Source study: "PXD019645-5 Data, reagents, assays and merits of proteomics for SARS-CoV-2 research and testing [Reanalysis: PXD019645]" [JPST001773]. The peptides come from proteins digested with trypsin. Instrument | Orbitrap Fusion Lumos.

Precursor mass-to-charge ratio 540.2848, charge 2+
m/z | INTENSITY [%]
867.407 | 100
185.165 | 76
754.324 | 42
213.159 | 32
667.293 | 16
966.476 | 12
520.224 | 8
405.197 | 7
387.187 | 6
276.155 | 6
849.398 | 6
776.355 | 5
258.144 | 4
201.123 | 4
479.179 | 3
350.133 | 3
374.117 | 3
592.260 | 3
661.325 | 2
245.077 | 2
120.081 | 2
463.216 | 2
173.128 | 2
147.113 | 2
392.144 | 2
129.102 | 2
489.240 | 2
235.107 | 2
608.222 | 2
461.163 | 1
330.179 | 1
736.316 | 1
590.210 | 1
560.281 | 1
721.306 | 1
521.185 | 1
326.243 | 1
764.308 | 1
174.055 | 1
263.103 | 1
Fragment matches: y1 at 147.113; y2 at 276.155; y3 at 405.197; y4 at 520.224; y5 at 667.293; y6 at 754.324; y7 at 867.407; y8 at 966.476; b2 at 213.159; b3 at 326.243; y1-H2O at 129.102; y2-H2O at 258.144; y3-H2O at 387.187; y6-H2O at 736.316; y7-H2O at 849.398; a2 at 185.165; internal LS-CO at 173.128; internal LS at 201.123; internal SF at 235.107; internal DE at 245.077; internal FD at 263.103; internal SFD at 350.133; internal DEE at 374.117; internal FDE at 392.144; internal LSFD at 463.216; internal SFDE at 479.179; internal FDEE at 521.185; immonium F at 120.081
Candidate sequences:
#1 LVLSFDEEK (99%)
Calculated mass: 1078.5546 Da
Precursor error: +0.4 ppm
Explained intensity: 94%
Order not shown by the fragments: none